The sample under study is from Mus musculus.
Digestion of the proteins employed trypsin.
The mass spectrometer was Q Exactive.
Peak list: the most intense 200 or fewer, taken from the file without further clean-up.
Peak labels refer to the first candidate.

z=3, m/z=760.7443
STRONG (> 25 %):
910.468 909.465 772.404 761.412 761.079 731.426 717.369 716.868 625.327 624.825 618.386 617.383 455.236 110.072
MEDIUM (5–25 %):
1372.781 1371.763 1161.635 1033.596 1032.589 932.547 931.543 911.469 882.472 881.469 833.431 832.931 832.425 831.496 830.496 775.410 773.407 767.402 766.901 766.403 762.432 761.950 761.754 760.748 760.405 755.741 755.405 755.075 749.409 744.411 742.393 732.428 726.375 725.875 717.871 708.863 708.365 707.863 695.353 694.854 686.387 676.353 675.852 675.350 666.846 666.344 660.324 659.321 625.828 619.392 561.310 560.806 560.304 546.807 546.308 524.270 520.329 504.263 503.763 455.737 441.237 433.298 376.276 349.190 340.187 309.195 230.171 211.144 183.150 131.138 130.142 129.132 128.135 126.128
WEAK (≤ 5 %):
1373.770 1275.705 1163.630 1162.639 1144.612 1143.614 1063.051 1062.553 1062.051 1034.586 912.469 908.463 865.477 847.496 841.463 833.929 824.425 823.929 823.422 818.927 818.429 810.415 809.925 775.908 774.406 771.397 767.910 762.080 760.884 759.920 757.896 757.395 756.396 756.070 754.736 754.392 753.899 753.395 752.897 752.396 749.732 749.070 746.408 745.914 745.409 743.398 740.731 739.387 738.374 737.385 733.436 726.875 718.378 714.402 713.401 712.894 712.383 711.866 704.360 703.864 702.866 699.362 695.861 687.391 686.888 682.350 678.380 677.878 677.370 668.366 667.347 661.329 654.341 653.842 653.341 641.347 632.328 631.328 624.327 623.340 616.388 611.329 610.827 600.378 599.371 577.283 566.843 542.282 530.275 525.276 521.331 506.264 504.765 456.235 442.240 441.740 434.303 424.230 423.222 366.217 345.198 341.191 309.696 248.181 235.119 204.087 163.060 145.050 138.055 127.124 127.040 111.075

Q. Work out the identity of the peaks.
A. imm H 110.072, imm H isotope 111.075, tag reporter 126.128, tag reporter 127.124, tag reporter 128.135, tag reporter 129.132, tag reporter 130.142, tag reporter 131.138, internal PL-CO 183.150, internal PL 211.144, intact tag 230.171, internal HP 235.119, y4^2 309.195, y4^2 isotope 309.696, internal PLE 340.187, internal PLE isotope 341.191, b1 345.198, y5^2 366.217, y1 376.276, y2 433.298, y2 isotope 434.303, internal PLET 441.237, internal PLET isotope 442.240, b6^2 455.236, b6^2 isotope 455.737, b6^2 2nd isotope 456.235, b7^2 503.763, b7^2 isotope 504.263, b7^2 2nd isotope 504.765, y3 520.329, y3 isotope 521.331, b3 530.275, internal PLETT 542.282, b8^2 560.304, b8^2 isotope 560.806, b8^2 2nd isotope 561.310, y4-H2O 599.371, y4-H2O isotope 600.378, y4 617.383, y4 isotope 618.386, y4 2nd isotope 619.392, b9^2 624.825, b9^2 isotope 625.327, b9^2 2nd isotope 625.828, a4 631.328, a4 isotope 632.328, internal PLETTV 641.347, b4 659.321, b4 isotope 660.324, b4 2nd isotope 661.329, b10-H2O^2 666.344, b10-H2O^2 isotope 666.846, b10-H2O^2 2nd isotope 667.347, b10^2 675.350, b10^2 isotope 675.852, b10^2 2nd isotope 676.353, y11^2 686.387, y11^2 isotope 686.888, y11^2 2nd isotope 687.391, y5-NH3 714.402, b11-H2O^2 716.868, b11-H2O^2 isotope 717.369, b11-H2O^2 2nd isotope 717.871, b11-H2O^2 3rd isotope 718.378, b11^2 725.875, b11^2 isotope 726.375, b11^2 2nd isotope 726.875, y5 731.426, y5 isotope 732.428, y5 2nd isotope 733.436, a5 744.411, a5 isotope 745.409, y12-NH3^2 746.408, b5-H2O 754.392, p-NH3^3 755.075, p-NH3^3 isotope 755.405, p-NH3^3 2nd isotope 755.741, p-NH3^3 3rd isotope 756.070, p^3 760.748, p^3 isotope 761.079, p^3 2nd isotope 761.412, b12-H2O^2 766.403, b12-NH3^2 766.901, b12-NH3^2 isotope 767.402, b12-NH3^2 2nd isotope 767.910, b5 772.404, b5 isotope 773.407, b5 2nd isotope 774.406, b12^2 775.410, b12^2 isotope 775.908, b13-H2O^2 823.422, b13-H2O^2 isotope 823.929, b13-H2O^2 2nd isotope 824.425, y6 830.496, y6 isotope 831.496, b13^2 832.425, b13^2 isotope 832.931, b13^2 2nd isotope 833.431, b13^2 3rd isotope 833.929, a6 881.469, a6 isotope 882.472, b6 909.465, b6 isotope 910.468, b6 2nd isotope 911.469, b6 3rd isotope 912.469, y7 931.543, y7 isotope 932.547, y8 1032.589, y8 isotope 1033.596, y9-H2O 1143.614, y9-NH3 1144.612, y9 1161.635, y9 isotope 1162.639, y11 1371.763

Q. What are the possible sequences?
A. {"(+229.16)-DGQELHPLETTVNPSGK(+229.16)": 0.99}